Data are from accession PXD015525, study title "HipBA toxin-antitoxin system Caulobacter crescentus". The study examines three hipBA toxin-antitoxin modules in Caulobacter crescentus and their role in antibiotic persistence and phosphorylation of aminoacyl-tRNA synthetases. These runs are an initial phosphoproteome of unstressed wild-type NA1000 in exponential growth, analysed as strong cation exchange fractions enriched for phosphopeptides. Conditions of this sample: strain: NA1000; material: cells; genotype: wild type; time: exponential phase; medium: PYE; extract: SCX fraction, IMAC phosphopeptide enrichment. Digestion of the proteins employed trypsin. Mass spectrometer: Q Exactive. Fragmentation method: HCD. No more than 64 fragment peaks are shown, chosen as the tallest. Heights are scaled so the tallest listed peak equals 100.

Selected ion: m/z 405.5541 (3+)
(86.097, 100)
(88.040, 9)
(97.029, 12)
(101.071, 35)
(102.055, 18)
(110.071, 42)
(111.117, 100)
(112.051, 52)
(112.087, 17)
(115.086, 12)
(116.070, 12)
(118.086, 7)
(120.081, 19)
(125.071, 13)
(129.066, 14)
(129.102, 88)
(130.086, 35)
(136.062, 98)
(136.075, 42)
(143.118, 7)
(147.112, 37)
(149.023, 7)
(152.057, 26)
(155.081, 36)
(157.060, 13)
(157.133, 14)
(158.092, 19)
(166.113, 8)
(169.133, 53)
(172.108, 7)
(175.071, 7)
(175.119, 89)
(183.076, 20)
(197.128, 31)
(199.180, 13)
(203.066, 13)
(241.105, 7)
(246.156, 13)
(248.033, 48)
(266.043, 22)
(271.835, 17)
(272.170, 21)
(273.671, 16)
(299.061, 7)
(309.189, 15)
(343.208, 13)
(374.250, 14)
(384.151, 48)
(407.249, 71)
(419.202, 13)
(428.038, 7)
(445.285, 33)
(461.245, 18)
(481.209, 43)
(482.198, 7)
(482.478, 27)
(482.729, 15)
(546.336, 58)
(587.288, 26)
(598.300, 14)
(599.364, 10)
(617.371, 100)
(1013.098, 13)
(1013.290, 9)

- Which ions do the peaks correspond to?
  88.040,imm. D
101.071,a1
112.087,imm. R-NH3
158.092,y1-NH3
172.108,a2
175.119,y1
183.076,b2-NH3
273.671,y5++
309.189,y6++
374.250,y3
384.151,b4-H2O
407.249,y8++
445.285,y4
546.336,y5
599.364,y6-H2O
617.371,y6

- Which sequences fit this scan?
  * QASDPVATAAKR: 99%